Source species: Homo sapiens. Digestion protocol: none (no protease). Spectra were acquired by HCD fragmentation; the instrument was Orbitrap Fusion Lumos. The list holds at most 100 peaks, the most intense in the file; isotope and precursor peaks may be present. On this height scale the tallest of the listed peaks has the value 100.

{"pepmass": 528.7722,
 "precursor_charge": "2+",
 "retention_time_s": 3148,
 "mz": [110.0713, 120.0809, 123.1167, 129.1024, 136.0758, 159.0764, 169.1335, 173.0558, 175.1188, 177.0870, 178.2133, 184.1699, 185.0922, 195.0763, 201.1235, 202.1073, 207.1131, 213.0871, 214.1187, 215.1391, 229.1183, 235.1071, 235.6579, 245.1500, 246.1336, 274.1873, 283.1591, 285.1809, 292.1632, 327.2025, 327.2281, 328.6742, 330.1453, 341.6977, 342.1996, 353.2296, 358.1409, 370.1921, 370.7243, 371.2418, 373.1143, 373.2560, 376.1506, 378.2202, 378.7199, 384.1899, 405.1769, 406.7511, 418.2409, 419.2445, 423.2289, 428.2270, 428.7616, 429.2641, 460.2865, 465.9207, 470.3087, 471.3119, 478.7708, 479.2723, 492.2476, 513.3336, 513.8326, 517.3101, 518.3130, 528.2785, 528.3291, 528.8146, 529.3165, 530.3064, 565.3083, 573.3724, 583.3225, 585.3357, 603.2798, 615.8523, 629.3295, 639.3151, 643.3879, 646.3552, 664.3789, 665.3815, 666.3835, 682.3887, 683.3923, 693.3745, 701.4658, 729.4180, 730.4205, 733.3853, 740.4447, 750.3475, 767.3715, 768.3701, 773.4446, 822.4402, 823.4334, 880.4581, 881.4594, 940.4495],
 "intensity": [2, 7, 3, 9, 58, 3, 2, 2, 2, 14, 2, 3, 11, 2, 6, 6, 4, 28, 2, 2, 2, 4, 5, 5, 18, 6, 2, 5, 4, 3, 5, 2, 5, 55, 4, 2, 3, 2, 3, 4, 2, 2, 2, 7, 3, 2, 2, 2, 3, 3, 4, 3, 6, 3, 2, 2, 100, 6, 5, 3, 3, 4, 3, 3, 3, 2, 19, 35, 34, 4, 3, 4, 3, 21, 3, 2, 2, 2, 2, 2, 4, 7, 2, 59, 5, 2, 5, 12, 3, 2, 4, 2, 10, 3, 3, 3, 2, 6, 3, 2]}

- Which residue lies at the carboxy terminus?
  Alanine, symbol A.

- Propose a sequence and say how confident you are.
  YAKEFQLSA
Assignment confidence: 98%
Alternative assignments: none close

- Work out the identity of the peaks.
  immonium F (120.0809), immonium Y (136.0758), y2-H2O (159.0764), y2 (177.0870), a2 (207.1131), b2 (235.1071), b6^2 (384.1899), b4 (492.2476), b5 (639.3151), b6-NH3 (750.3475), b6 (767.3715), b6+i (768.3701), y7 (822.4402), b7 (880.4581), b7+i (881.4594)